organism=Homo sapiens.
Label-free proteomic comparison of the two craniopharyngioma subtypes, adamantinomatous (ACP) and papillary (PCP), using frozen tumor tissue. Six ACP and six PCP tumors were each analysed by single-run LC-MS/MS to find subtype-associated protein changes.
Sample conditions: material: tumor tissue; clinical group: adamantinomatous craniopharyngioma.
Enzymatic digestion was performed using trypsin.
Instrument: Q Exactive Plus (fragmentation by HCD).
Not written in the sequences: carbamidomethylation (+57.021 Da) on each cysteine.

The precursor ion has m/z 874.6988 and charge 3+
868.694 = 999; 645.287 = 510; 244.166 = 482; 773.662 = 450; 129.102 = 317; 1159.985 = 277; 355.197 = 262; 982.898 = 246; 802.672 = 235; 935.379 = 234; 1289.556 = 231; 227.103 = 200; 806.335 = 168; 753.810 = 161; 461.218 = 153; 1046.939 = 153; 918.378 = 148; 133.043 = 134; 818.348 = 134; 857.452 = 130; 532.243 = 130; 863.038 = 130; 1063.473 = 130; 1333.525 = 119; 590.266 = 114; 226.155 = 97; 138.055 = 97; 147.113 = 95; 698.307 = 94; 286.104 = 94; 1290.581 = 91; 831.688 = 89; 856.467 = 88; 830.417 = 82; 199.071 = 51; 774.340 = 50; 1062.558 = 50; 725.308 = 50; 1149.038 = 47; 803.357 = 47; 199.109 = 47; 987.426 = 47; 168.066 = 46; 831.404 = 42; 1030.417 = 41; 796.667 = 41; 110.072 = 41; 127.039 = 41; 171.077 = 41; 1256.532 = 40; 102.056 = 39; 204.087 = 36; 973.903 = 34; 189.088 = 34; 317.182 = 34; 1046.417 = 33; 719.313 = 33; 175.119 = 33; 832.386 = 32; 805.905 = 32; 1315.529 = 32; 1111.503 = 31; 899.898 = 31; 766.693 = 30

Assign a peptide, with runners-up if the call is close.
ESSPEKEAEEGCPEKESEEGCPK
Estimated probability: 99%
Other candidates: none

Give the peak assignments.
[(868.694, "prec-18^3+"), (645.287, "y11^2+"), (244.166, "y2"), (773.662, "y20^3+"), (129.102, "y1-18"), (1159.985, "y20^2+"), (355.197, "int. PEK"), (982.898, "y17^2+"), (802.672, "y21^3+"), (935.379, "y8"), (1289.556, "y11"), (227.103, "int. PE"), (806.335, "y7"), (753.810, "y13^2+"), (461.218, "y4"), (1046.939, "y18^2+"), (918.378, "y16^2+"), (133.043, "C(cam) immonium"), (818.348, "y14^2+"), (532.243, "y9^2+"), (1063.473, "y9"), (1333.525, "b12"), (590.266, "y5"), (226.155, "y2-18"), (147.113, "y1"), (286.104, "b3-18"), (831.688, "y22^3+"), (199.071, "b2-18"), (725.308, "y12^2+"), (199.109, "int. PE-28"), (987.426, "b9"), (102.056, "a1"), (973.903, "y17-18^2+"), (189.088, "a2"), (719.313, "y6"), (1315.529, "b12-18")]